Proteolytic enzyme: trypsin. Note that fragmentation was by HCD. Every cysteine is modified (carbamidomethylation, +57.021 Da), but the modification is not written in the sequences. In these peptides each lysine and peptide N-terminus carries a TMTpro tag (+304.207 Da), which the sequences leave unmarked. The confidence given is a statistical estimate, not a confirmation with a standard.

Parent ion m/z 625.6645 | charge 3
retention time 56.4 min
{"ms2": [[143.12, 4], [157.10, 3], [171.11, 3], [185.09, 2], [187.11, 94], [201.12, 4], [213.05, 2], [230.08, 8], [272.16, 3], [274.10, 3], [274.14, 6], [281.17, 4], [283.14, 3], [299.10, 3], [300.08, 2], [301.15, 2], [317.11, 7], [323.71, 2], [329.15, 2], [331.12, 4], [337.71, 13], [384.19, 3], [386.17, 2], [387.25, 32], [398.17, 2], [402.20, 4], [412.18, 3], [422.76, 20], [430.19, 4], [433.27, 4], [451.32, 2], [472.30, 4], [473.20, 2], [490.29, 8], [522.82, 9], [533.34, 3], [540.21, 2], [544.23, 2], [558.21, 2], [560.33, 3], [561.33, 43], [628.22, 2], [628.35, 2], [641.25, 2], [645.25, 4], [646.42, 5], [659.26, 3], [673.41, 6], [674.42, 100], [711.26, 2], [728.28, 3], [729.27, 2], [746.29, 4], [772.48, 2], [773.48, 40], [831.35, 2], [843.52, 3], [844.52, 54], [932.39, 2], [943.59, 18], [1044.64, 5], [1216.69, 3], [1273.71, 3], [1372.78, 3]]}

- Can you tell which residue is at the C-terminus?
  A = alanine.

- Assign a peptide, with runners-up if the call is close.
  QGAIVAVTGDGVNDSPA
Estimated confidence: high

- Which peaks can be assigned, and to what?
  [(187.11, "y2"), (274.14, "y3"), (831.35, "y9"), (932.39, "y10"), (433.27, "b1"), (490.29, "b2"), (561.33, "b3"), (674.42, "b4"), (773.48, "b5"), (844.52, "b6"), (943.59, "b7"), (1044.64, "b8"), (1216.69, "b10"), (1273.71, "b11"), (1372.78, "b12"), (533.34, "a3"), (646.42, "a4"), (143.12, "int VA-CO"), (157.10, "int GV"), (171.11, "int VA"), (185.09, "int SP"), (201.12, "int VT"), (230.08, "int ND"), (272.16, "int AVT"), (274.10, "int TGD"), (299.10, "int NDS-H2O"), (317.11, "int NDS"), (329.15, "int VND"), (331.12, "int TGDG"), (386.17, "int DGVN")]

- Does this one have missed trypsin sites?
  No missed sites.